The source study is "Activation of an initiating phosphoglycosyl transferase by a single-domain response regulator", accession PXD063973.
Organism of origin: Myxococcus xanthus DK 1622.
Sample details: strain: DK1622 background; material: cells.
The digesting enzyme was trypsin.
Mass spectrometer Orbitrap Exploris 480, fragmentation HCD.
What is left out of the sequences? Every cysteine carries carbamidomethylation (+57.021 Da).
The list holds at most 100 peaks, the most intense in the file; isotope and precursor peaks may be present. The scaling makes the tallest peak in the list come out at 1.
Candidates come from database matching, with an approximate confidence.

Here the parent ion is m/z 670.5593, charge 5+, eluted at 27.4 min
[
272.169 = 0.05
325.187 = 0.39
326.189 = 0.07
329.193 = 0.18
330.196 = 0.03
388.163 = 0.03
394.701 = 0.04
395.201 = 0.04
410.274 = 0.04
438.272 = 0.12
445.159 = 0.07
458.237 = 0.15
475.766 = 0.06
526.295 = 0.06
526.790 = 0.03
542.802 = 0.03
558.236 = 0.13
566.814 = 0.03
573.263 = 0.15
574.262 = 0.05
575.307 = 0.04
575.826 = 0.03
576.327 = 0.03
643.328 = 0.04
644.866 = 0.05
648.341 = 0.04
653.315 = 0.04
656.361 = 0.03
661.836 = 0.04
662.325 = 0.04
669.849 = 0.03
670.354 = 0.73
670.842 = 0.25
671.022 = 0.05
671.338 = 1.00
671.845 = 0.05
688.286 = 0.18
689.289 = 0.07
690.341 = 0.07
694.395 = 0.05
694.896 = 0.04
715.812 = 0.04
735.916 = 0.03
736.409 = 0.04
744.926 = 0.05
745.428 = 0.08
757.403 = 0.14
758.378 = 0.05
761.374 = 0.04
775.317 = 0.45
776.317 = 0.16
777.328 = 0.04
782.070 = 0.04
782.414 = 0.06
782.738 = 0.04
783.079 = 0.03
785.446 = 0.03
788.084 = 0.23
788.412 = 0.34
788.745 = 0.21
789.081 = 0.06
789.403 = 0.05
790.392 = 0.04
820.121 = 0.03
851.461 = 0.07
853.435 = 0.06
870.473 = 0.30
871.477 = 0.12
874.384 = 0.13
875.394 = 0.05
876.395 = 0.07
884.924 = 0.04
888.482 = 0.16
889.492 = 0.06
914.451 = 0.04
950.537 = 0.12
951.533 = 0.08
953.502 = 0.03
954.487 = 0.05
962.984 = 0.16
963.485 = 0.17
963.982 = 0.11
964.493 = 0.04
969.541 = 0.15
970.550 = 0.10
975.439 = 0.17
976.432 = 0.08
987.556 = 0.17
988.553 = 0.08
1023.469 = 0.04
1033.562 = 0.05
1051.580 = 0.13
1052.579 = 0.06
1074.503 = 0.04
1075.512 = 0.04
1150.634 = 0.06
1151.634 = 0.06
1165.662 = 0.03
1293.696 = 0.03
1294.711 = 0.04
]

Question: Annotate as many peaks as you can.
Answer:
y2: 272.169
y3: 329.193
y4: 458.237
y5: 573.263
y6: 688.286
y7: 775.317
y7++: 388.163
y8: 874.384
y9: 975.439
y10: 1074.503
y17++: 914.451
y18++: 962.984
y22+++: 788.084
b5: 575.307
b8: 888.482
b9: 987.556
b10++: 542.802
b12++: 656.361
y18-NH3++: 954.487
b7-H2O: 757.403
b7-NH3: 758.378
b8-H2O: 870.473
b9-H2O: 969.541
b11-H2O: 1165.662
b12-H2O: 1293.696
b12-NH3: 1294.711
int PVQ: 325.187
int PVQI: 438.272
int PVQ 13C: 326.189
y3 13C: 330.196
y5 13C: 574.262
y6 13C: 689.289
y7 13C: 776.317
y22+++ 13C: 788.412
y22+++ 13C2: 788.745
y22+++ 13C3: 789.081
b8-H2O 13C: 871.477
y8 13C: 875.394
b8 13C: 889.492
y18++ 13C: 963.485
y18++ 13C2: 963.982
y18++ 13C3: 964.493
b9-H2O 13C: 970.550
b9 13C: 988.553
y10 13C: 1075.512

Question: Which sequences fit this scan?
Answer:
* EGLFKAEIVPVQIPGKKPEDVVTVSDDEGPR | 99%

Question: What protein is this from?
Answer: acetyl-CoA C-acetyltransferase (MXAN_3791, Q1D5V0), residues 193 to 223.

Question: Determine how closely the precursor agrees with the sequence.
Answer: The m/z calculates to 670.5595, so the error is -0.3 ppm.